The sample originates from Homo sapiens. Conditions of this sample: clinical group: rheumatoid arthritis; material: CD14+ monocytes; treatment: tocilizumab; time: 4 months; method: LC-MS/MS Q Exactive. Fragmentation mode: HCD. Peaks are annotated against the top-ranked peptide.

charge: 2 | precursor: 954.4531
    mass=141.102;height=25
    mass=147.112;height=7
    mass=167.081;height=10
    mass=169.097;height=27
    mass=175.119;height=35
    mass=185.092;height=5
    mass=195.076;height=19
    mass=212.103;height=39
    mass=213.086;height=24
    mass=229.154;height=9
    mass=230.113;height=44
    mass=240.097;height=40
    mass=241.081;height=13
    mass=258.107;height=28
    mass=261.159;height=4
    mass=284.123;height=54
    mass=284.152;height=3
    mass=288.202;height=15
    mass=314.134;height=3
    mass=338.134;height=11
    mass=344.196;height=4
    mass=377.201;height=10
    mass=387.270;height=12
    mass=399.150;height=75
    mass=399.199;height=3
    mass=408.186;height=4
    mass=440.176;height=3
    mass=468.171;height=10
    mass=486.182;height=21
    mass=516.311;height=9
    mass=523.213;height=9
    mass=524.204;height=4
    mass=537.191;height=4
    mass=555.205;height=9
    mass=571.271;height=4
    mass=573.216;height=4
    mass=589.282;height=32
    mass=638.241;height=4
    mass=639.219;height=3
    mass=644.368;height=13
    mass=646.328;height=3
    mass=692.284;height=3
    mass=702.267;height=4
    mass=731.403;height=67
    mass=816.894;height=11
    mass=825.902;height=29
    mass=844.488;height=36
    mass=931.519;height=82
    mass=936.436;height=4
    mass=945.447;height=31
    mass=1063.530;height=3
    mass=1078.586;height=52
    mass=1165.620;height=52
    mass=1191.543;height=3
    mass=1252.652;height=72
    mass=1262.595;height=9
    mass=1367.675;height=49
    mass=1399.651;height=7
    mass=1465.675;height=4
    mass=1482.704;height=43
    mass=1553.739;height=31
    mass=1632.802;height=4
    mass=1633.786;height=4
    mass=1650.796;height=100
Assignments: int(PA-CO) 141.102, int(PA) 169.097, y1 175.119, a2 230.113, b2-H2O 240.097, b2-NH3 241.081, b2 258.107, int(PAD) 284.123, y2 288.202, b3-NH3 338.134, y3 387.270, int(PADD) 399.150, b4-H2O 408.186, int(PADDS) 486.182, y4 516.311, b5-H2O 523.213, int(PADDSS) 573.216, b6-H2O 638.241, b6-NH3 639.219, y5 644.368, y6 731.403, y15-H2O(2+) 816.894, y15(2+) 825.902, y7 844.488, y8 931.519, parent-H2O(2+) 945.447, y9 1078.586, y10 1165.620, y11 1252.652, y12 1367.675, y13-NH3 1465.675, y13 1482.704, y14 1553.739, y15 1650.796
Hits: {"QEPADDSSFSLSQEVLR": "high"}
Modified residues: none; Formula: C80H126N22O32; Cleavages seen: 15 of 16; From protein: Stimulator of interferon genes protein (STING1, Q86WV6); Residues: 315-331; Organism: Homo sapiens; Precursor neutral mass: 1906.892 Da; Order not shown by the fragments: Q1-E2